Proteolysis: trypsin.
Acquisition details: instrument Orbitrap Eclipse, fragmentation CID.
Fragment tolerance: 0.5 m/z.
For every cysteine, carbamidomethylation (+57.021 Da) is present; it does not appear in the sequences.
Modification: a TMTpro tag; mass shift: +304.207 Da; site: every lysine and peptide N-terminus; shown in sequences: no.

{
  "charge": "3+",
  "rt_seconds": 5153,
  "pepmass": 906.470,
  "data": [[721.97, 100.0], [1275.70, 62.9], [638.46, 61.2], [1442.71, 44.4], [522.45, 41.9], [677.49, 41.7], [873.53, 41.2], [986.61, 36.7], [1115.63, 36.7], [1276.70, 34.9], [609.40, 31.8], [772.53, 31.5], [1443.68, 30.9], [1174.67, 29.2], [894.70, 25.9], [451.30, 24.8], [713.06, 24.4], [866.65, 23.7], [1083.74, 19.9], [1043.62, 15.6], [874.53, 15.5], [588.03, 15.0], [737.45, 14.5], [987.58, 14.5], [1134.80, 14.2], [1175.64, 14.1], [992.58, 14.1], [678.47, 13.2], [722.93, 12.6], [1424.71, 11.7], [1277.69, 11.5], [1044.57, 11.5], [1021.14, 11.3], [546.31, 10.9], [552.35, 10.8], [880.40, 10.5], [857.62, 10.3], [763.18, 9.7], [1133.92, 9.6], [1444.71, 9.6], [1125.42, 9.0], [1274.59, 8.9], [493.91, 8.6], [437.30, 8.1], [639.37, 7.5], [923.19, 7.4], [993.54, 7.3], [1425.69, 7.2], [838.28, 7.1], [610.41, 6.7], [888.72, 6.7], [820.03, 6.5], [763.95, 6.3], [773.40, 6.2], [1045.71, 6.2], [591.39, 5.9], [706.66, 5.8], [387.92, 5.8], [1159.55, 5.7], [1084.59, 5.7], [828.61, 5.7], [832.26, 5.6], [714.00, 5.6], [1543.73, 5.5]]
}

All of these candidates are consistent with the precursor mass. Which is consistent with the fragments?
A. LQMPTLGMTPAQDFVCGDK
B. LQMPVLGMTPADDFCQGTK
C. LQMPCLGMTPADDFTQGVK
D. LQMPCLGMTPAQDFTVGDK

Chosen: B (LQMPVLGMTPADDFCQGTK). Matched fragment ions of the b and y series: 6 for A, 22 for B, 4 for C and 5 for D.

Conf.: high, 99%
Annotation:
  387.92 b4²⁺
  437.30 b5²⁺
  451.30 y1
  493.91 b6²⁺
  522.45 b7²⁺
  546.31 b2
  552.35 y2
  588.03 b8²⁺
  591.39 y3-H2O
  609.40 y3
  610.41 y3 iso1
  638.46 b9²⁺
  677.49 b3
  678.47 b3 iso1
  721.97 y10²⁺
  737.45 y4
  772.53 y11²⁺
  828.61 b13-H2O²⁺
  857.62 y13-H2O²⁺
  866.65 y13²⁺
  873.53 b5
  874.53 b5 iso1
  880.40 y5-NH3
  923.19 y14²⁺
  986.61 b6
  987.58 b6 iso1
  1021.14 y16²⁺
  1043.62 b7
  1044.57 y6
  1045.71 y6 iso1
  1083.74 b17²⁺
  1133.92 b18²⁺
  1159.55 y7
  1174.67 b8
  1175.64 b8 iso1
  1274.59 y8
  1275.70 b9
  1276.70 b9 iso1
  1424.71 y10-H2O
  1442.71 y10
  1443.68 y10 iso1
  1543.73 y11